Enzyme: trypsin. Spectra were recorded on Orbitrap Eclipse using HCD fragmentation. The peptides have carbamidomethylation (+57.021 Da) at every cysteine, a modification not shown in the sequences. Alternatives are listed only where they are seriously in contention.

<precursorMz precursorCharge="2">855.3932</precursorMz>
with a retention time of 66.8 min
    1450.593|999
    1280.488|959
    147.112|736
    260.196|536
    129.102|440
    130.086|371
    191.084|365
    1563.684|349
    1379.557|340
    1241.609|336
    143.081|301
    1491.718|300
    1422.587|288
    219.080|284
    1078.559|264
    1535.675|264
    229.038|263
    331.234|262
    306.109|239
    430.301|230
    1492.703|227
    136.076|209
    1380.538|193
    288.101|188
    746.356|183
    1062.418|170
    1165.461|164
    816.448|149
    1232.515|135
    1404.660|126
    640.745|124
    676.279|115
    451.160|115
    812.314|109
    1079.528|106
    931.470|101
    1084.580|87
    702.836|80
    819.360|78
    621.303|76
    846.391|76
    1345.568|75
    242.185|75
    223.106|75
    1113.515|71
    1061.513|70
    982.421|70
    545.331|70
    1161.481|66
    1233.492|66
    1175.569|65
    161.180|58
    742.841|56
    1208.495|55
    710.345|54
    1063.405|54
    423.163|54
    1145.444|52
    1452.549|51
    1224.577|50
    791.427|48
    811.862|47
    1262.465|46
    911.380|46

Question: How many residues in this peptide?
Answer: The peptide is 14 residues long.

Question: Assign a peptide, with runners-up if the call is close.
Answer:
* SMSYYFDRDDVALK | firm, 99%

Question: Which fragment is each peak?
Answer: 1450.593 is b12, 1280.488 is b10, 147.112 is y1, 260.196 is y2, 129.102 is y1-18, 130.086 is y1-17, 191.084 is a2, 1563.684 is b13, 1379.557 is b11, 1241.609 is y10, 1491.718 is y12, 1422.587 is a12, 219.080 is b2, 1078.559 is y9, 1535.675 is a13, 331.234 is y3, 306.109 is b3, 430.301 is y4, 136.076 is Imm-Y, 288.101 is b3-18, 746.356 is y12(2+), 1165.461 is b9, 816.448 is y7, 1404.660 is y11, 640.745 is b10(2+), 451.160 is b4-18, 931.470 is y8, 702.836 is y11(2+), 621.303 is y10(2+), 846.391 is parent-18(2+), 242.185 is y2-18, 1061.513 is y9-17, 545.331 is y5, 1224.577 is y10-17, 1262.465 is b10-18

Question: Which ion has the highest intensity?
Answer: The m/z 1450.593 peak is b12, meaning the first 12 residues (SMSYYFDRDDVA), charge 1+.

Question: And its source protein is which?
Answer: Ferritin heavy chain (FTH1, P02794), residues 37 to 50.